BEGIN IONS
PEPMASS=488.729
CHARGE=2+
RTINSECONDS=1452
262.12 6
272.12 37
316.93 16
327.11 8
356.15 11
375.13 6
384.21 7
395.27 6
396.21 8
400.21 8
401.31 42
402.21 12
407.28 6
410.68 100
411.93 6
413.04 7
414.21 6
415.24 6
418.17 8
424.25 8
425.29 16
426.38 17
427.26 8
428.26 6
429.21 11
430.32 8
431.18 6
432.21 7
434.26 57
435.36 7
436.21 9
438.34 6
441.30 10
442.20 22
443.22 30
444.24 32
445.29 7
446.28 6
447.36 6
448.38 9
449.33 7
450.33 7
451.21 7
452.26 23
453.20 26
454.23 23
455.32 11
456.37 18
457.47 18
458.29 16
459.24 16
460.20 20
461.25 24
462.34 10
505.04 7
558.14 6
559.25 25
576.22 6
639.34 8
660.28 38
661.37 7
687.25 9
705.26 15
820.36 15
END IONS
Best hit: GVC[Carbamidomethyl]TSAEPR
Reliability: very high
Mods: carbamidomethylation on C3 | Matched intensity: 37% | Bonds covered: 6 of 8 | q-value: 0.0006 | Source protein: Protein kinase (TCDM_00502, V5DTI3) | Position in protein: 193-201 | Taxon: Trypanosoma cruzi | Stretches of unproven order: S5-A6, P8-R9
Peak identities: y2 (272.12), y3 (401.31), y5 (559.25), y6 (660.28), y7 (820.36), y7 2+ (410.68), y8 2+ (460.20), b4 (418.17), b6 (576.22), b7 (705.26), y3-NH3 (384.21), b4-H2O (400.21), b6-H2O (558.14), b7-H2O (687.25), y3 M+1 (402.21), y6 M+1 (661.37)

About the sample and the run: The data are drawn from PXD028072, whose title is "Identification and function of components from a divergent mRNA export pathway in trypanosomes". Organism of origin: Trypanosoma cruzi Dm28c. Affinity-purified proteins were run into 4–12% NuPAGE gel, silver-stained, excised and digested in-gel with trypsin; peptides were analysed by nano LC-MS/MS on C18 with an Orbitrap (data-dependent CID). Recorded for this sample: strain: Dm28c; genotype: wild type. Protease: trypsin. Which instrument? LTQ Orbitrap XL ETD. MS2 resolution: low (0.5 m/z tolerance).